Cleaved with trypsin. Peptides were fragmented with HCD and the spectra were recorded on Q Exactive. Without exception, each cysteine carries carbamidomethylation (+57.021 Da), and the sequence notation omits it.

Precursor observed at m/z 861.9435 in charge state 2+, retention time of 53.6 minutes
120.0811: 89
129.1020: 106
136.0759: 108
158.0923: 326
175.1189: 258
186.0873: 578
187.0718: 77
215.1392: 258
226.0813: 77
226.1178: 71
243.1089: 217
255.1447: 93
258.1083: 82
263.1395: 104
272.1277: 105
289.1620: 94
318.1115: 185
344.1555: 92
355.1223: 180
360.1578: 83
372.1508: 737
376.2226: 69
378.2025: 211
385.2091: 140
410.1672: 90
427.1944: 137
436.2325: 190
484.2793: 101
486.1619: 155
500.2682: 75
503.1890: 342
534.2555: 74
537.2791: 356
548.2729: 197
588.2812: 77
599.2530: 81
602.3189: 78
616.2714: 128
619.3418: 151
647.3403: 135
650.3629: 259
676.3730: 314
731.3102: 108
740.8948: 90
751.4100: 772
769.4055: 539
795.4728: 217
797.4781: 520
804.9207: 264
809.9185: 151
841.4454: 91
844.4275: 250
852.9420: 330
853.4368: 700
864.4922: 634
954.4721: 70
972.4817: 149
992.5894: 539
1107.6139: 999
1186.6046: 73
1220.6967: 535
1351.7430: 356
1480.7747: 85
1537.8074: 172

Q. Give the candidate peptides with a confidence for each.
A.
1. NAGEMIDKLTLTFNR (confidence 0.99)

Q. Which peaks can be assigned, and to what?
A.
mz,ion
175.1189,y1
289.1620,y2
436.2325,y3
537.2791,y4
650.3629,y5
751.4100,y6
864.4922,y7
992.5894,y8
1107.6139,y9
1220.6967,y10
1351.7430,y11
676.3730,y11++
1480.7747,y12
740.8948,y12++
1537.8074,y13
769.4055,y13++
804.9207,y14++
186.0873,b2
243.1089,b3
372.1508,b4
503.1890,b5
616.2714,b6
731.3102,b7
972.4817,b9
1186.6046,b11
226.0813,b3-NH3
355.1223,b4-NH3
486.1619,b5-NH3
599.2530,b6-NH3
954.4721,b9-H2O
158.0923,a2
344.1555,a4
588.2812,a6
852.9420,precursor-H2O++
853.4368,precursor-NH3++
187.0718,GE internal
215.1392,LT internal
258.1083,AGE internal
318.1115,GEM internal
360.1578,MID internal
120.0811,immonium F

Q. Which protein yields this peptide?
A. ATP synthase subunit gamma (PSYICH_LOCUS10822, A0A9P0D5V1), residues 262 to 276.

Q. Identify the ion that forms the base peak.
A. The ion at m/z 1107.6139 is y9, corresponding to the last 9 residues (DKLTLTFNR), charge 1+.

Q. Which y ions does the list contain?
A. y1, y2, y3, y4, y5, y6, y7, y8, y9, y10, y11, y12, y13 and y14.